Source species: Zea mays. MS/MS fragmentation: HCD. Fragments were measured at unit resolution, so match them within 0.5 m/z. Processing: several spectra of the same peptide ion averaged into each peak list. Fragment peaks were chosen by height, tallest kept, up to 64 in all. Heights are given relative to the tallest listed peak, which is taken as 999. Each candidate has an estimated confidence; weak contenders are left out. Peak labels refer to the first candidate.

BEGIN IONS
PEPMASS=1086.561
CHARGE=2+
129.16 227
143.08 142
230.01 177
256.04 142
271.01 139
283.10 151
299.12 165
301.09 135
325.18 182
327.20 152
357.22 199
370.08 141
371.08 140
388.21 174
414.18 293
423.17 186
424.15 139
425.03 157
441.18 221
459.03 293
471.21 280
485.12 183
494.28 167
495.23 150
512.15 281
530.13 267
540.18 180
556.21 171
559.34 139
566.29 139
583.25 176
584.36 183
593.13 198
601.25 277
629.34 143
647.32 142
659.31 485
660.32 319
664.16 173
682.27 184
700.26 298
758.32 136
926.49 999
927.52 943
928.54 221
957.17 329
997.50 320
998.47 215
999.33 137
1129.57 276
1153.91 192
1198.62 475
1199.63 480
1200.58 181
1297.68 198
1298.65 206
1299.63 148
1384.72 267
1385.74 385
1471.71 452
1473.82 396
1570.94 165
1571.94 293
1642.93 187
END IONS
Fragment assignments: y3 at 357.22, y4 at 414.18, y5 at 471.21, y7 at 659.31, y8 at 758.32, y10 at 926.49, y11 at 997.50, y13 at 1199.63, y14 at 1298.65, y15 at 1385.74, y18 at 1642.93, b2 at 143.08, b3 at 230.01, b5 at 459.03, b6 at 530.13, b7 at 601.25, b8 at 700.26, y6-18 at 540.18, b5-18 at 441.18, b6-18 at 512.15, b7-18 at 583.25, b8-18 at 682.27, y11 iso1 at 998.47, y13 iso1 at 1200.58, y14 iso1 at 1299.63
Proposed sequence: AASTQAAVSSVN[Deamidated]SAPAVTSGGPLK, probability 99%
Modified residues: deamidation on N12; Chemical formula: C91H154N26O35; Share of listed intensity explained: 45%; Bond coverage: 16 of 23; Stretches of unproven order: T4-Q5, N12-S13, P15-A16, T18-S19, P22-K24